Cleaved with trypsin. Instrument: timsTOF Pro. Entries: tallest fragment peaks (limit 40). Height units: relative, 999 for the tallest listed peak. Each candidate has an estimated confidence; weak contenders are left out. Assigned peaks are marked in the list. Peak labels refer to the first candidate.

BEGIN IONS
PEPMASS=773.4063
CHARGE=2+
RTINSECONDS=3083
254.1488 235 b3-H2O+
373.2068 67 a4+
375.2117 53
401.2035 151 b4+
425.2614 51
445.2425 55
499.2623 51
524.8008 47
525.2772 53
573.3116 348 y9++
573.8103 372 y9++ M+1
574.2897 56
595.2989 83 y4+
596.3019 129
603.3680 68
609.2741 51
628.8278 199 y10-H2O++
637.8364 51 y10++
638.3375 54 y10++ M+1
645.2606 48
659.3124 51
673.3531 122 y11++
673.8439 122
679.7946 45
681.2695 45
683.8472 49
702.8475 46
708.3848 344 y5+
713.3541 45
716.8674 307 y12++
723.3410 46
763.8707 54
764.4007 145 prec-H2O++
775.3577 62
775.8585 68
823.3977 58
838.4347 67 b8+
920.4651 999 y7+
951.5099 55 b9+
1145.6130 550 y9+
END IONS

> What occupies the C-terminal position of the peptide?
Arginine, R.

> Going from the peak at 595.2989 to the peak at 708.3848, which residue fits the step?
Difference 113.0859, in line with leucine or isoleucine (L/I) (residue mass 113.0841).

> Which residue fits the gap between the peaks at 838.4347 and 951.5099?
Here the gap is 113.0752, a match for leucine or isoleucine (L/I) with its residue mass of 113.0841.

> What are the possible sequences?
#1 ISAEPKPDIFWSR, 0.99

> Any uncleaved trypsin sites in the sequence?
Missed sites: 0.